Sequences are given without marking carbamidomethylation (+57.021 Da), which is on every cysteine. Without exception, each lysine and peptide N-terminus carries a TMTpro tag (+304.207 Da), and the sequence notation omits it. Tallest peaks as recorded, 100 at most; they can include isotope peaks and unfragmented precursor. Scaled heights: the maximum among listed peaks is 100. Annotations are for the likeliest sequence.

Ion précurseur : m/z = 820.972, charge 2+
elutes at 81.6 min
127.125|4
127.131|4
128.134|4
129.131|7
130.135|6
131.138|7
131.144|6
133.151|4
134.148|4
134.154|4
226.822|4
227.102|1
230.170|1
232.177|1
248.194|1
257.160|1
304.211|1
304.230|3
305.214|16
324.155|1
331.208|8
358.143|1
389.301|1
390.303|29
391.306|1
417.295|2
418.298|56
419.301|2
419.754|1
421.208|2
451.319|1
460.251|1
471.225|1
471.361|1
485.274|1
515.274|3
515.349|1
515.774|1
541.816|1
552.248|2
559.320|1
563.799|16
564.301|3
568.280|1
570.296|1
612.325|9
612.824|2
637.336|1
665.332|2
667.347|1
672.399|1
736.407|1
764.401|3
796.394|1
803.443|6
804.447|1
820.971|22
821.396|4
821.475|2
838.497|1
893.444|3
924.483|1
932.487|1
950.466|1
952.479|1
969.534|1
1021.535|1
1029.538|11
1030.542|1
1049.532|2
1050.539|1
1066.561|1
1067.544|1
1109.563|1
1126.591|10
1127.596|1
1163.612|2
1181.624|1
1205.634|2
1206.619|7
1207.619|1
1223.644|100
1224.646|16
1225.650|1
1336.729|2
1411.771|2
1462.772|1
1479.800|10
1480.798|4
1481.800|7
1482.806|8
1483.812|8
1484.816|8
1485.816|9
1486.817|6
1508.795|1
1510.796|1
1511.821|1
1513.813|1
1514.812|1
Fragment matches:
* 331.208 = y3 +GVR
* 460.251 = y4 +E
* 559.320 = y5 +V
* 672.399 = y6 +L
* 803.443 = y7 +M
* 932.487 = y8 +E
* 1029.538 = y9 +P
* 515.274 = y9²⁺
* 1126.591 = y10 +P
* 563.799 = y10²⁺
* 1223.644 = y11 +P
* 612.325 = y11²⁺
* 418.298 = b1 +I
* 515.349 = b2 +P
* 838.497 = b5 +PPE
* 969.534 = b6 +M
* 257.160 = y2-NH3
* 1109.563 = y10-NH3
* 1205.634 = y11-H2O
* 1206.619 = y11-NH3
* 390.303 = a1
* 820.971 = parent²⁺
* 227.102 = int. PE
* 324.155 = int. PPE
* 358.143 = int. PEM
* 421.208 = int. PPPE
* 471.225 = int. PEML
* 552.248 = int. PPPEM
* 568.280 = int. PPEML
* 570.296 = int. PEMLV
* 665.332 = int. PPPEML
* 667.347 = int. PPEMLV
* 305.214 = whole tag
* 127.125 = reporter ion
* 127.131 = reporter ion
* 128.134 = reporter ion
* 129.131 = reporter ion
* 130.135 = reporter ion
* 131.138 = reporter ion
* 131.144 = reporter ion
* 133.151 = reporter ion
* 134.148 = reporter ion
* 134.154 = reporter ion
* 391.306 = a1+i
* 419.301 = b1+i
* 515.774 = y9²⁺+i
* 564.301 = y10²⁺+i
* 612.824 = y11²⁺+i
* 804.447 = y7+i
* 821.475 = parent²⁺+i
* 1030.542 = y9+i
* 1127.596 = y10+i
* 1207.619 = y11-NH3+i
* 1224.646 = y11+i
* 1225.650 = y11+2i
Best hit: IPPPEMLVEGVR - 99%
Modified residues: only the fixed ones
Calculated mass: 1639.9292 Da
Explained intensity: 78%
Bond coverage: 9 of 11
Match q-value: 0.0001
From protein: DoxD-like family protein (doxD, Q6MPS7)
Location: 53-64
Residues the ladder does not order: G10-R12

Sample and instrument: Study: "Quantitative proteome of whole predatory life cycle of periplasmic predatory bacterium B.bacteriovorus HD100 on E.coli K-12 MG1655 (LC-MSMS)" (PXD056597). The material is from Bdellovibrio bacteriovorus HD100. Recorded for this sample: strain: HD100 and K-12 MG1655; material: cell pellet; genotype: wild type; medium: Ca/HEPES buffer. The sample was digested using trypsin. Tandem mass spectra were obtained on Orbitrap Fusion Lumos.